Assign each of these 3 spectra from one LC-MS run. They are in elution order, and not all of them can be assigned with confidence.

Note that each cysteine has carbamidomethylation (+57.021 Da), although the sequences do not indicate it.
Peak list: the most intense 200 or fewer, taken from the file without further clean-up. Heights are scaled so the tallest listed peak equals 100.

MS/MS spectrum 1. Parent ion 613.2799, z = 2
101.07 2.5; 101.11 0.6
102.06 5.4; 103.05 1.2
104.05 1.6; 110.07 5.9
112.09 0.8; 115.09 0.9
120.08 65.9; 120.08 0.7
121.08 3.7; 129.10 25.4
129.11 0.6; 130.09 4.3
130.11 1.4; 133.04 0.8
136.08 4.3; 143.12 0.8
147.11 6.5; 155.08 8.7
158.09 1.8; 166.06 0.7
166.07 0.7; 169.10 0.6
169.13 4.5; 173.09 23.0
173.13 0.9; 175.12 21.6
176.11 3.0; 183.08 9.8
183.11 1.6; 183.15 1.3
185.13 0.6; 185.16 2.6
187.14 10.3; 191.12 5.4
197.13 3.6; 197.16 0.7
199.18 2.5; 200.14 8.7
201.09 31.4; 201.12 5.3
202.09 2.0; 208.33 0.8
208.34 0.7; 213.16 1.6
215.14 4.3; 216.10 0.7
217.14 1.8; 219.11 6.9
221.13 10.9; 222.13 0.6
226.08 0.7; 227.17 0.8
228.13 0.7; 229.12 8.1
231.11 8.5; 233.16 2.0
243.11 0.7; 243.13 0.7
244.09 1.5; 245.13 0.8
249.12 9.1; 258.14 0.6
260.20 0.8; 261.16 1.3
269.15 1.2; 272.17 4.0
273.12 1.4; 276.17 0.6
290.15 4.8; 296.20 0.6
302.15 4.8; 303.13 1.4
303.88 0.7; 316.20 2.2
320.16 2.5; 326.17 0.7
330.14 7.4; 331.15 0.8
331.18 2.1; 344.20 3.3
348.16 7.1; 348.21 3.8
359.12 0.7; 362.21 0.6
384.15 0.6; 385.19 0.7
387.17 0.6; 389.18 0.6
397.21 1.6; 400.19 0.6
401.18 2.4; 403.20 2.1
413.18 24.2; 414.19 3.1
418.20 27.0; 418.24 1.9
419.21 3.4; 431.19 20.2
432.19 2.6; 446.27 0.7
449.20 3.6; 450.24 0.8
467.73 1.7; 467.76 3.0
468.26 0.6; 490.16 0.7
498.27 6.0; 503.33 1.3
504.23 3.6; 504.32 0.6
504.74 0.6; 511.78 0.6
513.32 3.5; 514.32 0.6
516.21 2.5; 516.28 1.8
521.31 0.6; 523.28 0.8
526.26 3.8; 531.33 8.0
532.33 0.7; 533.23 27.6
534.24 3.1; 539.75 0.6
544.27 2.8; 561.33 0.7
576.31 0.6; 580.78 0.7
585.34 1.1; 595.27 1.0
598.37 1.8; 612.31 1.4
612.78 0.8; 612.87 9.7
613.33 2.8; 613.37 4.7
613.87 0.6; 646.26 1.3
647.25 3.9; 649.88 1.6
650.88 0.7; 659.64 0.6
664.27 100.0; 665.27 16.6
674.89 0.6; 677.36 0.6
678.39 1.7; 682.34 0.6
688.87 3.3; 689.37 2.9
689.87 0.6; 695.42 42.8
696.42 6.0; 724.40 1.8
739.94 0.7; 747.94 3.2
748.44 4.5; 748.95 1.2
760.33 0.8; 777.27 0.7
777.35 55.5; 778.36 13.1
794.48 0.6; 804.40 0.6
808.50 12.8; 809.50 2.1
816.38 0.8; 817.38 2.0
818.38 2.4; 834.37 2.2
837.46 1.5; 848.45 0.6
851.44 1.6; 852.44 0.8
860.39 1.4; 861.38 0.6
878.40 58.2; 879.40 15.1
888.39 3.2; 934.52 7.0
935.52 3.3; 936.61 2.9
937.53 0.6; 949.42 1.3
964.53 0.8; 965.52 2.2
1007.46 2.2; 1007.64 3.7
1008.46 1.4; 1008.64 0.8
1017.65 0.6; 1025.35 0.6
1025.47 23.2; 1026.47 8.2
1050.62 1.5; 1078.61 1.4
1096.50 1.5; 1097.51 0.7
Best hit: EAFTIMDQN[Deamidated]R, probability 0.98
Mass error: +0.6 ppm; Precursor neutral mass: 1224.545 Da
Marked peaks: [(664.27, "y5"), (120.08, "imm F"), (878.40, "y7"), (777.35, "y6"), (201.09, "b2"), (533.23, "y4"), (418.20, "y3"), (1025.47, "y8"), (173.09, "a2"), (175.12, "y1"), (431.19, "b4-H2O"), (665.27, "y5+i"), (879.40, "y7+i"), (778.36, "y6+i"), (221.13, "internal FT-CO"), (187.14, "internal TI-CO"), (183.08, "b2-H2O"), (249.12, "internal FT"), (231.11, "internal FT-H2O"), (1026.47, "y8+i"), (330.14, "b3-H2O"), (348.16, "b3"), (219.11, "internal AF"), (191.12, "internal AF-CO"), (102.06, "a1"), (290.15, "y2"), (215.14, "internal TI"), (647.25, "y5-NH3"), (121.08, "imm F+i"), (197.13, "internal TI-H2O"), (504.23, "y8-H2O(2+)"), (449.20, "b4"), (419.21, "y3+i"), (344.20, "internal FTI-H2O"), (534.24, "y4+i"), (544.27, "b5-H2O"), (432.19, "b4-H2O+i"), (320.16, "a3"), (101.07, "imm Q"), (516.21, "y4-NH3"), (401.18, "y3-NH3"), (1007.46, "y8-H2O"), (202.09, "b2+i"), (158.09, "y1-NH3"), (217.14, "internal IM-CO"), (104.05, "imm M"), (1096.50, "y9"), (244.09, "internal DQ"), (860.39, "y7-H2O"), (1008.46, "y8-H2O+i"), (273.12, "y2-NH3"), (646.26, "y5-H2O"), (112.09, "imm R-NH3"), (331.15, "b3-H2O+i"), (760.33, "y6-NH3"), (245.13, "internal IM"), (490.16, "internal MDQN[Deamidated]"), (1097.51, "y9+i"), (359.12, "internal DQN[Deamidated]"), (216.10, "internal DQ-CO"), (362.21, "internal FTI"), (400.19, "y3-H2O"), (539.75, "y9-H2O(2+)"), (389.18, "y6(2+)"), (504.74, "y8-H2O(2+)+i"), (222.13, "internal FT-CO+i")]

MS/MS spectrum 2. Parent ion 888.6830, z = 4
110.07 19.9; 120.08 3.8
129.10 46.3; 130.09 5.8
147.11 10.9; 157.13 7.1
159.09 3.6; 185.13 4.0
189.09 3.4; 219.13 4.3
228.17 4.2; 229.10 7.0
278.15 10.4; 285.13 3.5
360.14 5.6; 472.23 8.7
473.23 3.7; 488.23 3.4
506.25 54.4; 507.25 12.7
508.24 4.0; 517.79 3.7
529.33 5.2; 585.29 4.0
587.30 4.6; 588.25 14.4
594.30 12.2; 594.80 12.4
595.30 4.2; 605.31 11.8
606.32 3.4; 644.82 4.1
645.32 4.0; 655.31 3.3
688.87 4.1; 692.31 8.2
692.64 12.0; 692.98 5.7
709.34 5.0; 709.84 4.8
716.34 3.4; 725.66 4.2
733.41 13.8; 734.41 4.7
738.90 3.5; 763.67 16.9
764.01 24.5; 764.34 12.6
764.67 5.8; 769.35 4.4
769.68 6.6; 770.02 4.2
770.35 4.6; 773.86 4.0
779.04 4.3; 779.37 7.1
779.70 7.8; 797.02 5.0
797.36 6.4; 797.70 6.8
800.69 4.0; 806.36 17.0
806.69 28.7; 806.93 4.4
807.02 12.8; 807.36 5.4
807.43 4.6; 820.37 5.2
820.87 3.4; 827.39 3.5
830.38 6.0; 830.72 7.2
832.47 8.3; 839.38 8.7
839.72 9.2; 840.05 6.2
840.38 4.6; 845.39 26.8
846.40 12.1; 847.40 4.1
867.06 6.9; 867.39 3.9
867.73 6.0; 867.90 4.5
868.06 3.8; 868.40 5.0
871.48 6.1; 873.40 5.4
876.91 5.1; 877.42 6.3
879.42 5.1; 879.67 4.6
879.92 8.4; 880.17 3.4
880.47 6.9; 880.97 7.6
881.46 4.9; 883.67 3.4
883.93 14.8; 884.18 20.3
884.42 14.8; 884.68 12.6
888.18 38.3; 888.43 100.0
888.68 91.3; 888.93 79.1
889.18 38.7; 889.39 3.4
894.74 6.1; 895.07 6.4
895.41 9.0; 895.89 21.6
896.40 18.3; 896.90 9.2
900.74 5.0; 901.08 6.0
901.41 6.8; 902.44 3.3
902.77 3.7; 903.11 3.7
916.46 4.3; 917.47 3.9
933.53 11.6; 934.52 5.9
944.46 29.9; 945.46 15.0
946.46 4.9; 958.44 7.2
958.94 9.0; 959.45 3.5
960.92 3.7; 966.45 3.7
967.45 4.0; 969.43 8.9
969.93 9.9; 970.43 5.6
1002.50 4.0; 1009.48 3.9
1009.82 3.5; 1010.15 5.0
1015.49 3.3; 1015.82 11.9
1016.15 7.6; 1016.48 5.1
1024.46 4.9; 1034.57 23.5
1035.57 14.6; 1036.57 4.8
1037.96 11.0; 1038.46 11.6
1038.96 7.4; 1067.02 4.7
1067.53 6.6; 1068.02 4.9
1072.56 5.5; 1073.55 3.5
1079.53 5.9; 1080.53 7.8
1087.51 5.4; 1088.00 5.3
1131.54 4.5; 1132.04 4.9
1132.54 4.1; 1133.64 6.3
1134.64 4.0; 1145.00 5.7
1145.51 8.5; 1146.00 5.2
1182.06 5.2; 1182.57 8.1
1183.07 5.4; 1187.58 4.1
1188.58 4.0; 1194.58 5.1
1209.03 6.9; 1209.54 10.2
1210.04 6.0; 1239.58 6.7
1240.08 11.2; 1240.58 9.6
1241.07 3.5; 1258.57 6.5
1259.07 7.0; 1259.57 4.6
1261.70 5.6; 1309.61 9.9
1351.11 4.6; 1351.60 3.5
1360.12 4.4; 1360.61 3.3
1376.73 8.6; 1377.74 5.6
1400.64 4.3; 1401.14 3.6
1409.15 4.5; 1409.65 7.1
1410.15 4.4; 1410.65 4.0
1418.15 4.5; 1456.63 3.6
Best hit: WERPFEVKDTEEEDFHVDQVTTVKVPMMK selected as M+2, probability 0.99
Protein: Alpha-1-antitrypsin (SERPINA1, P01009); Precursor neutral mass: 3550.703 Da (M+2 peak)
Marked peaks: [(888.43, "prec(4+)+i"), (888.68, "prec(4+)+2i"), (888.93, "prec(4+)+3i"), (506.25, "y4"), (129.10, "y1-H2O"), (888.18, "prec(4+)"), (944.46, "b7"), (806.69, "b19(3+)+i"), (845.39, "b6"), (764.01, "b18(3+)+i"), (1034.57, "y9"), (895.89, "b14(2+)"), (884.18, "prec-NH3(4+)+i"), (110.07, "imm H"), (896.40, "b14(2+)+i"), (806.36, "b19(3+)"), (763.67, "b18(3+)"), (945.46, "b7+i"), (883.93, "prec-NH3(4+)"), (884.42, "prec-NH3(4+)+2i"), (1035.57, "y9+i"), (733.41, "y6"), (807.02, "b19(3+)+2i"), (507.25, "y4+i"), (884.68, "prec-NH3(4+)+3i"), (764.34, "b18(3+)+2i"), (594.80, "b9(2+)+i"), (594.30, "b9(2+)"), (846.40, "b6+i"), (692.64, "b16(3+)+i"), (1015.82, "b25(3+)+i"), (605.31, "y5"), (1038.46, "b16(2+)+i"), (933.53, "y8"), (1240.08, "y21(2+)+i"), (1037.96, "b16(2+)"), (147.11, "y1"), (278.15, "y2"), (1209.54, "b19(2+)+i"), (969.93, "b15(2+)+i"), (1240.58, "y21(2+)+2i"), (896.90, "b14(2+)+2i"), (839.72, "b20(3+)+i"), (969.43, "b15(2+)"), (839.38, "b20(3+)"), (472.23, "b3"), (1376.73, "y12"), (1145.51, "b18(2+)+i"), (832.47, "y7"), (692.31, "b16(3+)"), (1182.57, "y20(2+)+i"), (880.97, "y15(2+)+i"), (1016.15, "b25(3+)+2i"), (1038.96, "b16(2+)+2i"), (1409.65, "b23(2+)+i"), (229.10, "internal PM"), (1259.07, "b20(2+)+i"), (1209.03, "b19(2+)"), (880.47, "y15(2+)"), (1239.58, "y21(2+)"), (1067.53, "y18(2+)+i"), (1258.57, "b20(2+)"), (1133.64, "y10"), (840.05, "b20(3+)+2i"), (1210.04, "b19(2+)+2i"), (934.52, "y8+i"), (764.67, "b18(3+)+3i"), (130.09, "y1-NH3"), (1145.00, "b18(2+)"), (692.98, "b16(3+)+2i"), (1377.74, "y12+i"), (970.43, "b15(2+)+2i"), (360.14, "internal TEE"), (1261.70, "y11"), (1072.56, "b8"), (1183.07, "y20(2+)+2i"), (807.36, "b19(3+)+3i"), (1182.06, "y20(2+)"), (1146.00, "b18(2+)+2i"), (1016.48, "b25(3+)+3i"), (709.34, "b11(2+)"), (1132.04, "y19(2+)+i"), (881.46, "y15(2+)+2i"), (709.84, "b11(2+)+i"), (1067.02, "y18(2+)"), (734.41, "y6+i"), (840.38, "b20(3+)+3i"), (807.43, "y14(2+)+i"), (1351.11, "b22-NH3(2+)"), (1259.57, "b20(2+)+2i"), (1131.54, "y19(2+)"), (1409.15, "b23(2+)"), (1410.15, "b23(2+)+2i"), (806.93, "y14(2+)"), (1400.64, "b11-NH3"), (916.46, "a7"), (595.30, "b9(2+)+2i"), (228.17, "internal VK"), (1187.58, "b9"), (644.82, "b10(2+)"), (1132.54, "y19(2+)+2i"), (688.87, "y12(2+)"), (847.40, "b6+2i"), (645.32, "b10(2+)+i"), (1134.64, "y10+i"), (1002.50, "y17(2+)"), (585.29, "b9-H2O(2+)"), (1188.58, "b9+i"), (773.86, "b12(2+)"), (1410.65, "b23(2+)+3i"), (917.47, "a7+i"), (120.08, "imm F"), (902.77, "y23(3+)+i"), (960.92, "b15-NH3(2+)"), (473.23, "b3+i"), (903.11, "y23(3+)+2i"), (517.79, "y9(2+)"), (159.09, "imm W"), (1241.07, "y21(2+)+3i"), (827.39, "b6-H2O"), (285.13, "internal FH"), (883.67, "prec-H2O(4+)"), (606.32, "y5+i"), (488.23, "y4-H2O"), (902.44, "y23(3+)"), (1015.49, "b25(3+)")]

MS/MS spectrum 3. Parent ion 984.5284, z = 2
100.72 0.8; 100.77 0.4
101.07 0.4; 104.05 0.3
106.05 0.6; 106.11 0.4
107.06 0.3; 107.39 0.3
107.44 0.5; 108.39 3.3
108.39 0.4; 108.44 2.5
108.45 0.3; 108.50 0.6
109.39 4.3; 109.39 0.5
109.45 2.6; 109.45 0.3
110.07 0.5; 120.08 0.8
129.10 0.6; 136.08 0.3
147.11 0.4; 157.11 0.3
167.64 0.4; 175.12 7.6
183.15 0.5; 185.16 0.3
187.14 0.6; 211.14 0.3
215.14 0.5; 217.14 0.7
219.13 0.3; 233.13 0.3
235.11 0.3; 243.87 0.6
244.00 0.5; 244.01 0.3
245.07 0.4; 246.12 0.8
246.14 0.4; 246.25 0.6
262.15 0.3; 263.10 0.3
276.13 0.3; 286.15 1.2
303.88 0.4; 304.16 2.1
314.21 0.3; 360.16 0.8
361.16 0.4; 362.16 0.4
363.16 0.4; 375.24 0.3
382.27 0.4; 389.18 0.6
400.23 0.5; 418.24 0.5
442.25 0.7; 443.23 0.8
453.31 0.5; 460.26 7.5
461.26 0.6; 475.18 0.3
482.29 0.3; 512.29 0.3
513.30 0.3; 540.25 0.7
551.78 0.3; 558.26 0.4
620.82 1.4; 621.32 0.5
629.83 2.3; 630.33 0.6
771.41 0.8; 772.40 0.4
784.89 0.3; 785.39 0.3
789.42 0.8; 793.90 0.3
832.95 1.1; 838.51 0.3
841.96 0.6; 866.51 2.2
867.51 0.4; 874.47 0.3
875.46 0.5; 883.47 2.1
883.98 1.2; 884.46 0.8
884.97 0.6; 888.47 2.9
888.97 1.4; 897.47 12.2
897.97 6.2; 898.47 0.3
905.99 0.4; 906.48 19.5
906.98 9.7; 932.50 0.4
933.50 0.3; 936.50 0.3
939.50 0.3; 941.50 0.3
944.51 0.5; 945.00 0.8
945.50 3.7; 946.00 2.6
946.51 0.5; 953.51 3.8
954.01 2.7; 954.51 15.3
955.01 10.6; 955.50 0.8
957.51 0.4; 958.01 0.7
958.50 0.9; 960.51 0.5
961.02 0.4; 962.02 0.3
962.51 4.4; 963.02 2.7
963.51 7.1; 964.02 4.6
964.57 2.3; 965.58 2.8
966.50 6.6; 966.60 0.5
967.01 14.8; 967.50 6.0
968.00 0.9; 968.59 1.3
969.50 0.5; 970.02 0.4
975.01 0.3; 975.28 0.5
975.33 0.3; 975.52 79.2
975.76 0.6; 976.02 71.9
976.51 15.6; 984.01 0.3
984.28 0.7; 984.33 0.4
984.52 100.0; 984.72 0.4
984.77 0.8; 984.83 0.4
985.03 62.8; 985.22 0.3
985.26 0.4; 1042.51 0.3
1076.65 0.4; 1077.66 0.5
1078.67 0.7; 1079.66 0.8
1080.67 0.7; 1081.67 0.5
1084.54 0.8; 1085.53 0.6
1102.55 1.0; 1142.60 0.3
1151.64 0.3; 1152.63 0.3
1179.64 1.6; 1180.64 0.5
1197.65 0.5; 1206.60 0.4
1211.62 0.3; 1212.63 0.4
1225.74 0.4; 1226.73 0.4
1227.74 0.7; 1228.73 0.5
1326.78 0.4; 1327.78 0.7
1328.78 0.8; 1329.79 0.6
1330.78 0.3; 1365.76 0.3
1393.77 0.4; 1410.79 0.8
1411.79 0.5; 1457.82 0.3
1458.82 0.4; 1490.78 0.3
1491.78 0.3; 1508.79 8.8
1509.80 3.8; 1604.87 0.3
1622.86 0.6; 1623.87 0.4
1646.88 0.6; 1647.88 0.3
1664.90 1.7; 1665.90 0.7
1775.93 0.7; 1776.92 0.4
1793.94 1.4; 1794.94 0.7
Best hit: [Myristoyl]-GNAQERPSETIDRER, probability 0.35
Precursor neutral mass: 1967.042 Da
Marked peaks: [(984.52, "prec(2+)"), (975.52, "prec-H2O(2+)"), (976.02, "prec-H2O(2+)+i"), (976.51, "prec-H2O(2+)+2i"), (897.47, "b14(2+)"), (1508.79, "b12"), (175.12, "y1"), (460.26, "y3"), (897.97, "b14(2+)+i"), (1509.80, "b12+i"), (888.47, "b14-H2O(2+)"), (629.83, "y10(2+)"), (866.51, "b6"), (304.16, "y2"), (1664.90, "b13"), (1179.64, "b9"), (620.82, "y10-H2O(2+)"), (1793.94, "b14"), (888.97, "b14-H2O(2+)+i"), (286.15, "y2-H2O"), (832.95, "b13(2+)"), (1102.55, "y9"), (771.41, "y6-H2O"), (1084.54, "y9-H2O"), (789.42, "y6"), (443.23, "y3-NH3"), (442.25, "y3-H2O"), (1665.90, "b13+i"), (1794.94, "b14+i"), (1775.93, "b14-H2O"), (1646.88, "b13-H2O"), (630.33, "y10(2+)+i"), (461.26, "y3+i"), (187.14, "internal TI-CO"), (621.32, "y10-H2O(2+)+i"), (453.31, "b3"), (215.14, "internal TI"), (1180.64, "b9+i"), (1776.92, "b14-H2O+i"), (382.27, "b2"), (558.26, "y4-NH3"), (867.51, "b6+i"), (1393.77, "b11"), (101.07, "imm Q"), (1647.88, "b13-H2O+i"), (1490.78, "b12-H2O"), (157.11, "y1-H2O"), (838.51, "a6"), (551.78, "y9(2+)"), (793.90, "y13(2+)"), (784.89, "y13-H2O(2+)"), (1151.64, "a9"), (898.47, "b14(2+)+2i"), (785.39, "y13-H2O(2+)+i"), (1491.78, "b12-H2O+i")]

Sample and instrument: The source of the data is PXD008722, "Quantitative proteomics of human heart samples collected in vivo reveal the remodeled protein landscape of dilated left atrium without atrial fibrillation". Species: Homo sapiens. Protease: trypsin. Instrument = Q Exactive; fragmentation = HCD.